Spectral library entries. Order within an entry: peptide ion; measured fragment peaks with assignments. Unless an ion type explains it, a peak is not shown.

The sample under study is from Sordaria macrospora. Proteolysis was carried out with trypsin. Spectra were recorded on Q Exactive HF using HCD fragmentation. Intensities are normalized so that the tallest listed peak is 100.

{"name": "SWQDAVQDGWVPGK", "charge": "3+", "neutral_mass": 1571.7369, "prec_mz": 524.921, "ms2": [[129.102,17,"y1-H2O"],[130.087,10,"y1-NH3"],[147.114,15,"y1"],[155.081,3,"internal PG"],[159.092,46,"immonium W"],[200.141,2,"internal VQ-CO"],[204.135,25,"y2"],[228.134,3,"internal VQ"],[244.094,13,"internal QD"],[246.124,17,"a2"],[256.111,2,"b2-H2O"],[274.121,14,"b2"],[283.177,4,"y3-H2O"],[299.171,5,"internal AVQ"],[301.188,100,"y3"],[359.136,5,"internal DGW"],[400.255,12,"y4"],[402.174,2,"b3"],[517.204,9,"b4"],[588.247,8,"b5"],[643.357,4,"y6"],[758.384,5,"y7"]]}
Probability: 99%